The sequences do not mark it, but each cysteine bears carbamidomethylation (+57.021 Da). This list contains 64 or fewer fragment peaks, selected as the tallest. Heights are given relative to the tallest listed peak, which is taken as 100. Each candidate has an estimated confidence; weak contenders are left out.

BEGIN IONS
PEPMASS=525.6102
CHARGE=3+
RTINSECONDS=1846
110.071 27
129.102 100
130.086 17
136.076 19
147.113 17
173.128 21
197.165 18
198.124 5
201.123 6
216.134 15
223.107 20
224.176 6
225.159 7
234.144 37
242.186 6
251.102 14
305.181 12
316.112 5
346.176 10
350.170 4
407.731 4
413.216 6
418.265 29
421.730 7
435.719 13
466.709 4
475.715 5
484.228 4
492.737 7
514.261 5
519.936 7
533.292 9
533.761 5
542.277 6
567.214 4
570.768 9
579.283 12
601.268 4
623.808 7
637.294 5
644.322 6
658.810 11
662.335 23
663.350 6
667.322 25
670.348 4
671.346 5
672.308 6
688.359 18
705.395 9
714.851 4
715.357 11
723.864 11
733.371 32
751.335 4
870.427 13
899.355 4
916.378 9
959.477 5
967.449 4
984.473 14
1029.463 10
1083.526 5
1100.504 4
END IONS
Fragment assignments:
110.071,imm(H)
129.102,y1-H2O
130.086,y1-NH3
136.076,imm(Y)
147.113,y1
201.123,y4-NH3++
216.134,y2-H2O
223.107,internal SY-CO
224.176,b2-H2O
225.159,b2-NH3
234.144,y2
242.186,b2
251.102,internal SY
305.181,y3
316.112,internal AED
350.170,internal SYV
413.216,b7-NH3++
418.265,y4
421.730,b7++
435.719,y8++
484.228,y9-NH3++
492.737,y9++
519.936,p-NH3+++
533.292,y5
533.761,y10-NH3++
542.277,y10++
570.768,b10-NH3++
579.283,b10++
623.808,y11++
644.322,y6-H2O
658.810,y12-NH3++
662.335,y6
667.322,y12++
671.346,b12++
688.359,b6-NH3
705.395,b6
714.851,b13++
715.357,y7-H2O
723.864,y13++
733.371,y7
870.427,y8
967.449,y9-NH3
984.473,y9
Possible identities:
- KLSYVNHAEDLASK - 99%
PTMs: none
Theoretical neutral mass: 1573.8100 Da
Bonds covered: 13 of 13
From protein: Cyclin-dependent kinase 14 (CDK14, O94921)
Residues: 385-398
Organism: Homo sapiens
Neutral mass: 1573.809 Da
Residues the ladder does not order: none

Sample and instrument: The biological material was derived from Homo sapiens. Fragmentation type: HCD.